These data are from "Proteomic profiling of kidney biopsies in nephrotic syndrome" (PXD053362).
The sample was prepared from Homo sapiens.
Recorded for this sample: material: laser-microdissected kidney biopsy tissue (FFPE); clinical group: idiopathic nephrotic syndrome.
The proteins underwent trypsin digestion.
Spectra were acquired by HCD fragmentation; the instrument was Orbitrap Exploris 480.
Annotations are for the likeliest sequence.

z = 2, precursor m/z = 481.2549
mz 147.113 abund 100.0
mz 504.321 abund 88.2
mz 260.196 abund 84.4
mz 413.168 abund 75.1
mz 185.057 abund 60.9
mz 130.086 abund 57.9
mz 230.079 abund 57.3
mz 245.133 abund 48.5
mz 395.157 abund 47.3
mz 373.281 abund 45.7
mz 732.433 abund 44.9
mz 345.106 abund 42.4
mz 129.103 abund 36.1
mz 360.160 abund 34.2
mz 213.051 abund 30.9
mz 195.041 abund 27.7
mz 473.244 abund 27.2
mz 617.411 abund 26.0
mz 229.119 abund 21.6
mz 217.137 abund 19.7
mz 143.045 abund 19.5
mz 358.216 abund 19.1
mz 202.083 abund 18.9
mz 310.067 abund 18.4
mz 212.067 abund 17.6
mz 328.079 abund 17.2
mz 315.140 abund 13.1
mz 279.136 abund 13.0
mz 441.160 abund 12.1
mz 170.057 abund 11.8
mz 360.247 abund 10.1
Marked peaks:
y1 +K	147.113
y2 +I	260.196
y3 +L	373.281
y4 +M	504.321
y5 +I	617.411
y6 +D	732.433
b2 +DN	230.079
b3 +D	345.106
y1-H2O	129.103
y1-NH3	130.086
b2-H2O	212.067
b2-NH3	213.051
b3-NH3	328.079
b4-NH3	441.160
a2	202.083
int. IM-CO	217.137
int. DI	229.119
int. IM	245.133
int. IML	358.216
int. DIM	360.160
int. DIML	473.244
Rank 1: DNDIMLIK
Confidence: 0.99
Theoretical neutral mass: 960.4950 Da
Bonds covered: 6 of 7
Measured neutral mass: 960.495 Da
Termini: one end was not made by the enzyme
Order not fixed by the main ion series: D1-N2